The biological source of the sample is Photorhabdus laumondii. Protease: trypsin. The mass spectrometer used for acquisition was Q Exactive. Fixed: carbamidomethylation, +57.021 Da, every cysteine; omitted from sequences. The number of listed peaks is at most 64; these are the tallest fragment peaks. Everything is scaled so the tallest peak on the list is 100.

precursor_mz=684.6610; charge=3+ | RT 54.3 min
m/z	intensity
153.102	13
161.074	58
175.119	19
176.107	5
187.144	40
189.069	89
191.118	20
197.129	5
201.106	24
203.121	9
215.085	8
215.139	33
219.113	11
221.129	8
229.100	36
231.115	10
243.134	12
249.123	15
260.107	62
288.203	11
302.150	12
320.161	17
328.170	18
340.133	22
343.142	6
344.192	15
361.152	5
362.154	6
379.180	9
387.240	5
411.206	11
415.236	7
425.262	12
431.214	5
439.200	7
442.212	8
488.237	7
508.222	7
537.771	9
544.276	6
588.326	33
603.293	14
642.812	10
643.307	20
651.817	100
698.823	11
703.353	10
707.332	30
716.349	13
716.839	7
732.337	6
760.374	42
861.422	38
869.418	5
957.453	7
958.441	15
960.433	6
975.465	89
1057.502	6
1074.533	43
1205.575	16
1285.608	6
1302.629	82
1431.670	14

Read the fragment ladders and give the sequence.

Precursor at m/z 684.6610 and 3+, hence neutral mass 2050.961 Da.

Reading the y ions from the C-terminus, with water plus a proton (19.018) as the start:
y1 175.119: +156.101 = R
y2 288.203: +113.084 = L/I
y3 425.262: +137.059 = H
y4 588.326: +163.064 = Y
y5 703.353: +115.027 = D
y6 760.374: +57.021 = G
y7 861.422: +101.048 = T
y8 975.465: +114.043 = N
y9 1074.533: +99.068 = V
y10 1205.575: +131.042 = M
y11 1302.629: +97.054 = P
y12 1431.670: +129.041 = E
From the last y ion to the intact peptide (MH+): 620.30 = a gap, left open

Take a proton (1.007) as the start and read the b series from the N-terminus:
b2 189.069: +188.062 = possibly G + M, or S + T
b3 260.107: +71.038 = A
b5 508.222: +248.115 = possibly F + T

Given the precursor mass, the b ion at 508.222 and the y ion at 1431.670 break bonds that are 113.08 apart: L/I

These singly charged ions give only part of the sequence: [188.062 Da]A[248.115 Da]LEPMVNTGDYHLR. Any L could be I.

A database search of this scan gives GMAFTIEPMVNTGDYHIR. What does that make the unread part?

GM accounts for the 188.062 gap (calc. 188.062).
FT accounts for the 248.115 gap (calc. 248.116).
Whole peptide: calculated 2050.960 Da, measured 2050.961.

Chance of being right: 0.99
Peaks accounted for: 161.074 is a2+ | 175.119 is y1+ | 187.144 is int. TI-CO | 189.069 is b2+ | 191.118 is int. AF-CO | 197.129 is int. TI-H2O | 201.106 is int. PM-CO | 203.121 is int. MV-CO | 215.139 is int. TI | 219.113 is int. AF | 221.129 is int. FT-CO | 229.100 is int. PM | 231.115 is int. MV | 243.134 is int. IE | 249.123 is int. FT | 260.107 is b3+ | 288.203 is y2+ | 302.150 is int. AFT-H2O | 320.161 is int. AFT | 328.170 is int. PMV | 425.262 is y3+ | 431.214 is y7++ | 442.212 is int. PMVN | 488.237 is y8++ | 508.222 is b5+ | 537.771 is y9++ | 588.326 is y4+ | 603.293 is y10++ | 642.812 is y11-H2O++ | 643.307 is y11-NH3++ | 651.817 is y11++ | 703.353 is y5+ | 707.332 is y12-H2O++ | 732.337 is b7-H2O+ | 760.374 is y6+ | 861.422 is y7+ | 957.453 is y8-H2O+ | 958.441 is y8-NH3+ | 960.433 is b9-H2O+ | 975.465 is y8+ | 1057.502 is y9-NH3+ | 1074.533 is y9+ | 1205.575 is y10+ | 1285.608 is y11-NH3+ | 1302.629 is y11+ | 1431.670 is y12+